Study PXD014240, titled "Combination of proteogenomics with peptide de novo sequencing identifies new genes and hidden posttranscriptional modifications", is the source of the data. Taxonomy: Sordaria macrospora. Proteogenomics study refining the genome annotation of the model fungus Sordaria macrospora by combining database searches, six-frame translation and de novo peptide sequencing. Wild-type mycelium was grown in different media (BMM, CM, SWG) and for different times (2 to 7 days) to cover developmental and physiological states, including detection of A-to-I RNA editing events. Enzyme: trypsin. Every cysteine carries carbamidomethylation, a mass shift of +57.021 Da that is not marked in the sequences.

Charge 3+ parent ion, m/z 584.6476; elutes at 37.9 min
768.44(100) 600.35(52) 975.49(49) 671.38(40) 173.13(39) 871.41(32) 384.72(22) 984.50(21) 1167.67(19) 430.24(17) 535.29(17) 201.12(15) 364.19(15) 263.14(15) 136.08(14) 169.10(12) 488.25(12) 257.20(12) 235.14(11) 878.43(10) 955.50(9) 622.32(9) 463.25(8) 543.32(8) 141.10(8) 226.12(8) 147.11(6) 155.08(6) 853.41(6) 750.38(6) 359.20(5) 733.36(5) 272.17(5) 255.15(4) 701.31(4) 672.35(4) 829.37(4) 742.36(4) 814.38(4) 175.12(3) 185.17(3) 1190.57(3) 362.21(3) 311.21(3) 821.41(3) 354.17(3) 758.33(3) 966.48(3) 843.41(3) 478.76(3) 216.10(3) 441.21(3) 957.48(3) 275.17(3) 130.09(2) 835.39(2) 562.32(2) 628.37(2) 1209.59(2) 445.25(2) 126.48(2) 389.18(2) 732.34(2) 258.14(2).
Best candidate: LGKGPSSDELPAGLASPR, secure, 99%
Error: -0.2 ppm
Cleavages seen: 10 of 17
Source protein: ADF-H domain-containing protein (SMACR_01871, A0A8S8ZX27)
Location: 980-997
Species: Sordaria macrospora
Precursor neutral mass: 1750.921 Da
Peak assignments:
- 141.10: b3-H2O++
- 155.08: internal GP
- 169.10: internal PA
- 175.12: y1+
- 226.12: internal PAG
- 255.15: y2-NH3+
- 272.17: y2+
- 359.20: y3+
- 384.72: y8++
- 430.24: y4+
- 543.32: y5+
- 600.35: y6+
- 671.38: y7+
- 742.36: b8+
- 768.44: y8+
- 853.41: b9-H2O+
- 871.41: b9+
- 984.50: b10+
Likely also present: TVYVVSQPGAQSPYQK [z=3] - y1+ 147.11, b2+ 201.12, y2+ 275.17, b3+ 364.19, b4+ 463.25, y4+ 535.29, y5+ 622.32, y7+ 821.41, y8+ 878.43, y9+ 975.49